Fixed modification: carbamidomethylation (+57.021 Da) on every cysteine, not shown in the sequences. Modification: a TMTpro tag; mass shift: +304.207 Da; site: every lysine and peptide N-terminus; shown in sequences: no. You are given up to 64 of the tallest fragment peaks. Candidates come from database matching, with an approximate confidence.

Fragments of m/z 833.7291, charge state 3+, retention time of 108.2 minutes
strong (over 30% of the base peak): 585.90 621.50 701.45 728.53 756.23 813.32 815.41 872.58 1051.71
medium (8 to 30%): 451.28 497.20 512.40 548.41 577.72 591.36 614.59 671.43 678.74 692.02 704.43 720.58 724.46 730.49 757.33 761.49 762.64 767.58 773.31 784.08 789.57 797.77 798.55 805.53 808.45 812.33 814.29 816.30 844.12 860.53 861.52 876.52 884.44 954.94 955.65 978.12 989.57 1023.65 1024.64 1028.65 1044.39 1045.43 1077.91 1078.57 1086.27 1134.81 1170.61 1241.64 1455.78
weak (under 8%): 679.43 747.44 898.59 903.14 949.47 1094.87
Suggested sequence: EAELLYFADVCAGPGGFSEY - 0.90
Formula: C108[13C]7H164N22[15N]2O36S | Monoisotopic mass: 2498.1636 Da | Precursor mass error: +0.7 ppm | Cleavages seen: 13 of 19 | Taxon: Homo sapiens | Specificity: one end was not made by the enzyme
Ions assigned:
* 728.53 = b10 2+
* 1051.71 = b17 2+
* 756.23 = y7
* 813.32 = y8
* 621.50 = b8 2+
* 585.90 = b7 2+
* 872.58 = b13 2+
* 1044.39 = y10
* 860.53 = b5
* 1023.65 = b6
* 978.12 = b16 2+
* 808.45 = b11 2+
* 1455.78 = b10
* 884.44 = y9
* 814.29 = y8 M+1
* 844.12 = b12 2+
* 861.52 = b5 M+1
* 757.33 = y7 M+1
* 1045.43 = y10 M+1
* 1024.64 = b6 M+1
* 1170.61 = b7
* 1241.64 = b8
* 747.44 = b4
* 1094.87 = b18 2+
* 949.47 = b15 2+

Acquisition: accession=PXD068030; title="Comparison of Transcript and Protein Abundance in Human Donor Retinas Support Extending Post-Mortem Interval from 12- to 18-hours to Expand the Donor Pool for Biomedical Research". The sample material stems from Homo sapiens. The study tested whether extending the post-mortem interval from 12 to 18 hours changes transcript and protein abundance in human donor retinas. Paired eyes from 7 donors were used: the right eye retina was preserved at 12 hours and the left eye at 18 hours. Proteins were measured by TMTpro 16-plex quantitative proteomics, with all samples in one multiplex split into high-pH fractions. The sample: material: retina (macular punch inferior to fovea); mixed in multiplex: post-mortem interval 12 h and 18 h, 7 donors; fraction: high pH fraction 22% acetonitrile. Digestion of the proteins employed trypsin. For these measurements the instrument was Orbitrap Eclipse and fragmentation was done by CID. Low-resolution MS/MS; allow 0.5 m/z on fragment masses.